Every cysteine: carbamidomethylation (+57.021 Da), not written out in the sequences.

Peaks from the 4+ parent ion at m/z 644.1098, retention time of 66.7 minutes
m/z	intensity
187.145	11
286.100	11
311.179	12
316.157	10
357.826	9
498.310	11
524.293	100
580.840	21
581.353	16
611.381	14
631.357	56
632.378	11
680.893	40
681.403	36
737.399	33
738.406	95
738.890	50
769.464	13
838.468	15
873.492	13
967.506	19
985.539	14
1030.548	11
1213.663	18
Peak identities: [(498.310, "b5"), (524.293, "y10^2"), (580.840, "y11^2"), (611.381, "b6"), (631.357, "y12^2"), (680.893, "y13^2"), (737.399, "y7"), (738.406, "y14^2"), (769.464, "b8"), (838.468, "y16^2"), (967.506, "b10-H2O"), (985.539, "b10"), (1030.548, "y10-NH3"), (1213.663, "b12")]
Candidate: KVAAQLASESIDVTLPGRPVATGHR, 0.90
Mods: none
Matched intensity: 72%
Source protein: Phenylalanine--tRNA ligase alpha subunit (pheS, Q04LU1)
Taxon: Streptococcus pneumoniae
Precursor neutral mass: 2572.410 Da

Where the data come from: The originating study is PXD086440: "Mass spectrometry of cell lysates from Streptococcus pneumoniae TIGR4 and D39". The study's record names Streptococcus pneumoniae TIGR4 and Streptococcus pneumoniae D39. The sample: strain: TIGR4; genotype: wild type; material: cell lysate; extract: size-exclusion fractions 4-5, >10 kDa, SDS-PAGE band. Digest: trypsin. The experiment used Q Exactive HF as its mass spectrometer.